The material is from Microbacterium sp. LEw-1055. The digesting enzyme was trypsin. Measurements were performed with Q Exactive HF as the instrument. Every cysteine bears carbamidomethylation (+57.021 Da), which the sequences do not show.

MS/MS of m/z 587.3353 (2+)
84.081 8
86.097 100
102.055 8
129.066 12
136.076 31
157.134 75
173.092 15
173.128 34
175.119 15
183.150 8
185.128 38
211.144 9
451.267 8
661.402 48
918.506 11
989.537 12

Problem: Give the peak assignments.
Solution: 86.097 is imm. L/I; 102.055 is imm. E; 129.066 is int. AG; 136.076 is imm. Y; 157.134 is a2; 175.119 is y1; 183.150 is int. PL-CO; 185.128 is b2; 211.144 is int. PL; 451.267 is y3; 661.402 is y5; 918.506 is y8; 989.537 is y9

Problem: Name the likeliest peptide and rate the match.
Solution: ALAGAEPLYLR (prob. 99%)

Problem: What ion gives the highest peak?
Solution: Identity of m/z 86.097: imm. L/I - the immonium ion of leucine or isoleucine.

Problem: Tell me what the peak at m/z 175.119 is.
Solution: It is y1 at m/z 175.119: the last residue (R), charge 1+.